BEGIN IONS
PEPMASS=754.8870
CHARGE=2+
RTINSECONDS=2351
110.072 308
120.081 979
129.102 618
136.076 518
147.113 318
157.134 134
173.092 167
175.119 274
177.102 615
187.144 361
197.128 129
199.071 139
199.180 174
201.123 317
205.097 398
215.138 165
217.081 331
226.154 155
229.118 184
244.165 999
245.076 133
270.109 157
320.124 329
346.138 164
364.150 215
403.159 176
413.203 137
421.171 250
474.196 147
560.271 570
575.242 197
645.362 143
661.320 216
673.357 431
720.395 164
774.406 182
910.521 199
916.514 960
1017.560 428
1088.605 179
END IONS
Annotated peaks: y1 +K = 147.113 | y2 +P = 244.165 | y6 = 720.395 | y8 +PV = 916.514 | y9 +T = 1017.560 | y10 +A = 1088.605 | b2 +GF = 205.097 | b3 +D = 320.124 | b4 +T = 421.171 | y1-H2O = 129.102 | y2-H2O = 226.154 | b4-H2O = 403.159 | b5-H2O = 474.196 | b6-H2O = 575.242 | a2 = 177.102 | internal TA = 173.092 | internal PV = 197.128 | internal DT-H2O = 199.071 | internal DT = 217.081 | internal FDT-H2O = 346.138 | internal FDT = 364.150 | internal PVSE = 413.203 | internal PVSEF = 560.271 | internal PVSEFI = 673.357 | immonium F = 120.081
First choice: GFDTATPVSEFIPK (99%)
Modifications: none | Calculated mass: 1507.7559 Da | Intensity explained: 73% | Backbone bonds with an ion: 8 of 13 | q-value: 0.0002 | Observed mass: 1507.759 Da | Stretches of unproven order: G1-F2, P7-V8, S9-I12

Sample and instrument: Taxonomy: Pocillopora acuta. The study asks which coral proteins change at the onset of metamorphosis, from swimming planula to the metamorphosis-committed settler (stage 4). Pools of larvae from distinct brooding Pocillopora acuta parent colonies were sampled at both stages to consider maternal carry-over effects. Sample conditions: material: whole larvae (pool of 10); time: stage 4 settler. The proteins were cleaved with trypsin. Setup: Q Exactive HF, HCD.